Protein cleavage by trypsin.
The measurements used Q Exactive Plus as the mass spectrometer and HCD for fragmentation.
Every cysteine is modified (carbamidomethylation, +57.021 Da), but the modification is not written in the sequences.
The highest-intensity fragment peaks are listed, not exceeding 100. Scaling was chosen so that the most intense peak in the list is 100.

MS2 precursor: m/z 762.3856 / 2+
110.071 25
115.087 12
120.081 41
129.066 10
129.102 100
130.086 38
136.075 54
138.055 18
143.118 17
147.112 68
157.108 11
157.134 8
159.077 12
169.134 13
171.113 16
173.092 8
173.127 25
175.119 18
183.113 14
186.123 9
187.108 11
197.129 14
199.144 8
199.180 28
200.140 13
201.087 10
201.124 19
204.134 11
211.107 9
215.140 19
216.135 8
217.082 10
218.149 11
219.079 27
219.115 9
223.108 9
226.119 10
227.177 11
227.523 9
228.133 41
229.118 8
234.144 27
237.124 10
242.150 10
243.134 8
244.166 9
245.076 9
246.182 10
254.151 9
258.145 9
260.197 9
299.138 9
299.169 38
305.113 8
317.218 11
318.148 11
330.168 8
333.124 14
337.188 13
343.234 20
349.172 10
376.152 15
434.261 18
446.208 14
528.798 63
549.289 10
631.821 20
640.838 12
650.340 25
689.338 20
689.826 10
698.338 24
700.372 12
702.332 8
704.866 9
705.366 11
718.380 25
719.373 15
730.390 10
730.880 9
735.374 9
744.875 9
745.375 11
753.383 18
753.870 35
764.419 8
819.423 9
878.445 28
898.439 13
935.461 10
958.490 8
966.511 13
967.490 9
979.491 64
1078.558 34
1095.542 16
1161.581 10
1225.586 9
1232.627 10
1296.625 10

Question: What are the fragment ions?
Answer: 129.102: y1-18; 130.086: y1-17; 147.112: y1; 200.140: a2; 211.107: b2-17; 228.133: b2; 246.182: y2; 299.169: b3; 318.148: AM[Oxidation]V internal; 330.168: TDI internal; 333.124: NAM[Oxidation] internal; 434.261: y4; 446.208: b4; 549.289: y5; 650.340: y6; 753.383: precursor-18^2; 753.870: precursor-17^2; 878.445: y8; 979.491: y9; 1078.558: y10; 1225.586: y11; 1232.627: y12-64; 1296.625: y12

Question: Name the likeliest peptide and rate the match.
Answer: LNAM[Oxidation]VTDITDSTVK (confidence 99%)

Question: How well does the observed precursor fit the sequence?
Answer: The calculated m/z equals 762.3847; accordingly, the error equals +1.2 ppm.

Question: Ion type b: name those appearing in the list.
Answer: b2, b3 and b4.

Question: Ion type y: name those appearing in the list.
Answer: y1, y2, y4, y5, y6, y8, y9, y10, y11 and y12.

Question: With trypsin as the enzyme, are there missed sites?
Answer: None.